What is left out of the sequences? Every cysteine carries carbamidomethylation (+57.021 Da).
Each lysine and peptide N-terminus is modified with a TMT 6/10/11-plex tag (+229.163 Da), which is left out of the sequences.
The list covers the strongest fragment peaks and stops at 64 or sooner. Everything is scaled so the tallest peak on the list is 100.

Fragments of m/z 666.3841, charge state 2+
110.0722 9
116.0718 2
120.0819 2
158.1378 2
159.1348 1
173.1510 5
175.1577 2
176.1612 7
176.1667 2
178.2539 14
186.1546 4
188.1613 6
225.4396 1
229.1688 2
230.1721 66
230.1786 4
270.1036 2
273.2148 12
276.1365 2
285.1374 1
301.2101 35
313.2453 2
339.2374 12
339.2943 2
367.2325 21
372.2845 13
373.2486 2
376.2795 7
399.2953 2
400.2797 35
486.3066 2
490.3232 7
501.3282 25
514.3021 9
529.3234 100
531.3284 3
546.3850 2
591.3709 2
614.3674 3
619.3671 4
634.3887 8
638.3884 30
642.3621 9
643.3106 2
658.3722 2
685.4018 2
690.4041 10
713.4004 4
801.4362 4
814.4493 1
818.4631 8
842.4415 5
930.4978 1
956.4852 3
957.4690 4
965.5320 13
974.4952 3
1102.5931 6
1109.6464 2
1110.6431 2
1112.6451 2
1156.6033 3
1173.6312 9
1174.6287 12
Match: HFQAENK
ID confidence: 99%
Calculated mass: 1330.7399 Da
Error: +10.3 ppm
Bond coverage: 6 of 6
From protein: CRISPR-associated helicase Cas3 (Dhaf_3933, B8FSG0)
Protein positions: 545-551
Precursor neutral mass: 1330.754 Da
Fragment ions: {"230.1721": "tag ion", "367.2325": "b1", "965.5320": "y6", "339.2374": "a1", "690.4041": "y4", "110.0722": "imm H", "514.3021": "b2", "642.3621": "b3", "818.4631": "y5", "490.3232": "y2", "376.2795": "y1", "842.4415": "b5", "801.4362": "y5-NH3", "713.4004": "b4", "619.3671": "y3", "614.3674": "a3", "956.4852": "b6", "486.3066": "a2", "120.0819": "imm F", "685.4018": "a4", "814.4493": "a5"}

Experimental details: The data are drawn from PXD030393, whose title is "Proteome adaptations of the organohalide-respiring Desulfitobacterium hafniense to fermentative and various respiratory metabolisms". The sample is from Desulfitobacterium hafniense DCB-2. Recorded for this sample: strain: DCB-2; material: cells; extract: OFF-Gel peptide fraction; fraction: 09. Proteolysis was carried out with trypsin. MS2 spectra: HCD, acquired on Orbitrap Fusion Lumos.